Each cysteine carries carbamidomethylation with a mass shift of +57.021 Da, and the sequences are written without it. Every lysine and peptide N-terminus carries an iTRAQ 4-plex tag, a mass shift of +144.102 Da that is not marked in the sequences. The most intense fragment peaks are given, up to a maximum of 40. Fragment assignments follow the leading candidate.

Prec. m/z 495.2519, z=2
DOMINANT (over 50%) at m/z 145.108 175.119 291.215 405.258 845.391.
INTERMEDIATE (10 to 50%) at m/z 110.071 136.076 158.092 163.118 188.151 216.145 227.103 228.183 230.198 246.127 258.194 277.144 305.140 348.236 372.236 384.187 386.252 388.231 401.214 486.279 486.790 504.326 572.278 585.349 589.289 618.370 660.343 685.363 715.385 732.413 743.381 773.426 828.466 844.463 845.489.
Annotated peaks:
y1 +R: 175.119
y3 +PE: 401.214
y5 +GN: 572.278
y6 +L: 685.363
b1 +C: 305.140
b4 +LGN: 589.289
y1-NH3: 158.092
y3-NH3: 384.187
a1: 277.144
intact tag: 145.108
Putative peptide: CLGNPER
Posterior probability: 98%
PTMs: only the fixed ones
Elemental formula: C37[13C]3H68N13[15N]O13S
Protein: V-type proton ATPase catalytic subunit A (Atp6v1a, P50516)
Position in protein: 394-400
Neutral mass: 988.489 Da

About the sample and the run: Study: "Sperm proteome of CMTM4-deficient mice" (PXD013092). The biological source of the sample is Mus musculus. Experimental condition: material: sperm; itraq mix: Cmtm4 knockout and wild type. The digest was prepared with trypsin. These spectra were measured on Q Exactive.